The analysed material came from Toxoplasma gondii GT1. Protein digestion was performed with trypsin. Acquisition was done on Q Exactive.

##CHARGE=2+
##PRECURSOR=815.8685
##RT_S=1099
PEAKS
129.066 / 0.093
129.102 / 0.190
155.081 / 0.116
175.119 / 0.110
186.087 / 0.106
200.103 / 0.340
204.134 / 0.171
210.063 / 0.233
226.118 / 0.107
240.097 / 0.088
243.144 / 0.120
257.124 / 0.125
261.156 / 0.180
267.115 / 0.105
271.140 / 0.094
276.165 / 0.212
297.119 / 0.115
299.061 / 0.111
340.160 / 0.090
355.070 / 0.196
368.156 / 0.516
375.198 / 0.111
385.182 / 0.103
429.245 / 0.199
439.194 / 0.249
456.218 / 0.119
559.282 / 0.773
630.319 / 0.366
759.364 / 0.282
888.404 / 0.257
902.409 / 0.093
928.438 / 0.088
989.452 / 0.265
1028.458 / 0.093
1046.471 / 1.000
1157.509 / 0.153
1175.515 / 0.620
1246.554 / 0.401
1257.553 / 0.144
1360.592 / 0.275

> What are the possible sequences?
GAAANAEGTEEAPGETR, probability 0.99

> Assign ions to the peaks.
mz,ion
129.066,b2
155.081,PG internal
175.119,y1
186.087,AN internal
200.103,b3
226.118,APG internal
243.144,a4
257.124,AAN internal
271.140,b4
276.165,y2
368.156,b5-17
385.182,b5
439.194,b6-17
456.218,b6
559.282,y5
630.319,y6
759.364,y7
888.404,y8
989.452,y9
1028.458,y10-18
1046.471,y10
1157.509,y11-18
1175.515,y11
1246.554,y12
1360.592,y13

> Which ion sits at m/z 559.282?
The peak at m/z 559.282 is y5: the last 5 residues (PGETR), charge 1+.

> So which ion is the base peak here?
m/z 1046.471 represents y10, namely the last 10 residues (GTEEAPGETR), charge 1+.